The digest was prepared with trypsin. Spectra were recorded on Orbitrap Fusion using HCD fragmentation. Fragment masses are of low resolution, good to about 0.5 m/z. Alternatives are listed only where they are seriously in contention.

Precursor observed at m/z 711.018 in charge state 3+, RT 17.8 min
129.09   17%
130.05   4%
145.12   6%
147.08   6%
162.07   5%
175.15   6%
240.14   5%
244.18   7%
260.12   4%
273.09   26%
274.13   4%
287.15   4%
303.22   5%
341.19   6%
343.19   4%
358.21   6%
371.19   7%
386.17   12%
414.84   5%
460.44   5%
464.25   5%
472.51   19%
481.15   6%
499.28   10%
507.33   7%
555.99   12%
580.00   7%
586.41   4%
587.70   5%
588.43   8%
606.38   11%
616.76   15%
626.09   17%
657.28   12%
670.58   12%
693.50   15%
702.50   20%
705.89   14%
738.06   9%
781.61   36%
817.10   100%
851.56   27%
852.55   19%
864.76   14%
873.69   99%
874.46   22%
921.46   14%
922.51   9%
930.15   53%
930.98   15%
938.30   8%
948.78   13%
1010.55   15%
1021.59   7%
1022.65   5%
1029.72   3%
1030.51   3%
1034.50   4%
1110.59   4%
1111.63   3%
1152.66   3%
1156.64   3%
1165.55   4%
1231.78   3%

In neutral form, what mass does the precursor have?
It comes to 2130.032 Da, via (m/z − 1.00728) × 3.

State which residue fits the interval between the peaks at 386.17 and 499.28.
The gap is 113.11, which matches leucine or isoleucine (L/I), residue mass 113.08.

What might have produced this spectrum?
SGQILASDRLNGPSESSEQR
Reliability: 0.99

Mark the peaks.
ion	m/z
y1	175.15
y2	303.22
y4^2	260.12
y5	606.38
y13^2	738.06
y14^2	781.61
y15^2	817.10
y16^2	873.69
y17^2	930.15
b2	145.12
b3	273.09
b4	386.17
b5	499.28
b7	657.28
b5-H2O	481.15
a4	358.21

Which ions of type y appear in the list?
y1, y2, y4, y5, y13, y14, y15, y16 and y17.

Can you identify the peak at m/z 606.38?
At m/z 606.38: y5, corresponding to the last 5 residues (SSEQR), charge 1+.